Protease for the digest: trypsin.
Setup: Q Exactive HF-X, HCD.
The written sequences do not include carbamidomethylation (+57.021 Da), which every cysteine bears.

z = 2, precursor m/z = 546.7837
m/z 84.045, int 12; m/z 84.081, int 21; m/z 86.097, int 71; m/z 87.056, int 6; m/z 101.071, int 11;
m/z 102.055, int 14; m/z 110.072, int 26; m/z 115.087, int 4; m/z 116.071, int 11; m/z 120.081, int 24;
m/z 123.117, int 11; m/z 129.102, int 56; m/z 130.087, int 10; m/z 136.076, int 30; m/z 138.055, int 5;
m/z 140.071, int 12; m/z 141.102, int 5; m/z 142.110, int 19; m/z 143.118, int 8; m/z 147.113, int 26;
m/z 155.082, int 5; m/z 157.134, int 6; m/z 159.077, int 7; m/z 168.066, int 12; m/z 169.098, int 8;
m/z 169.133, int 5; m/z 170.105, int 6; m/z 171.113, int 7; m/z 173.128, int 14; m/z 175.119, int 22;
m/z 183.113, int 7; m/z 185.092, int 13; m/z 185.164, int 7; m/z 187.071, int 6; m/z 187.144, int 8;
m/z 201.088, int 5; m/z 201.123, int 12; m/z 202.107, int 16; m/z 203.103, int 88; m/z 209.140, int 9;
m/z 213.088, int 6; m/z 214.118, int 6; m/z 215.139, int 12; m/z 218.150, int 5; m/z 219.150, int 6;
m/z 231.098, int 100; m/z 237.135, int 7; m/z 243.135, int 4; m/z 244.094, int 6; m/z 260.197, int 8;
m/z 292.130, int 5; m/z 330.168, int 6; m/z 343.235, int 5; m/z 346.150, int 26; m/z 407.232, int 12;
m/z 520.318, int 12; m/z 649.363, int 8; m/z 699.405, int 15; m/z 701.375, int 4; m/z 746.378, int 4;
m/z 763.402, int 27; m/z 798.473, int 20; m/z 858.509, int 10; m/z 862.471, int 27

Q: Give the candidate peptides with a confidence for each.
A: TEVNELM[Oxidation]LK [confident]

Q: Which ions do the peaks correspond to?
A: 231.098 b2, 203.103 a2, 86.097 L/I immonium, 129.102 y1-H2O, 862.471 y7, 763.402 y6, 147.113 y1, 84.081 K-NH3 immonium, 798.473 y7-CH4SO, 699.405 y6-CH4SO, 102.055 E immonium, 407.232 y3, 84.045 E-H2O immonium, 215.139 internal EL-CO, 520.318 y4, 130.087 y1-NH3, 649.363 y5, 260.197 y2, 214.118 internal VN, 87.056 N immonium, 213.088 b2-H2O, 244.094 internal NE, 330.168 b3, 343.235 y3-CH4SO, 746.378 y6-NH3, 243.135 internal EL